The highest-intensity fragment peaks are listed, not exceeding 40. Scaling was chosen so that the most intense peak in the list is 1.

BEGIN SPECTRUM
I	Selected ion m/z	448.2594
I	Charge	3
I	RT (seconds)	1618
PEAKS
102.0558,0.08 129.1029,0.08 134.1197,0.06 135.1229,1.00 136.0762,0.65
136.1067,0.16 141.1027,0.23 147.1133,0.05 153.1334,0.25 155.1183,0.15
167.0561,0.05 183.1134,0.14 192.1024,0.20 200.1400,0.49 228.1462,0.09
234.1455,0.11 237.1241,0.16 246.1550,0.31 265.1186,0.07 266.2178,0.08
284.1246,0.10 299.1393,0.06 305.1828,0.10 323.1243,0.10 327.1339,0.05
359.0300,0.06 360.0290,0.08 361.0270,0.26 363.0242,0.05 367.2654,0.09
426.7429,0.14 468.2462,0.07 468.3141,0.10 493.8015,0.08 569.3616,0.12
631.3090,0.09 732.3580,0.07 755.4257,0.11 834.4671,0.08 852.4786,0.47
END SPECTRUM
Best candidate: NIEK(+6.02)PGETTTLK(+6.02) (0.99)
Elemental formula: C45[13C]12H99N15O21
Mass error: +1.6 ppm
Order taken from the database: N1-E3, G6-E7
Fragment assignments:
102.06	imm E
135.12	y(1)-H2O
136.11	y(1)-NH3
153.13	y(1)
200.14	a(2)
266.22	y(2)
284.12	internal-PGE
367.27	y(3)
426.74	y(8) 2+
468.31	y(4)
493.80	y(9) 2+
569.36	y(5)
755.43	y(7)
834.47	y(8)-H2O
852.48	y(8)

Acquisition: Material from Mus musculus was analysed. Digestion enzyme: trypsin. Fragmentation mode: HCD.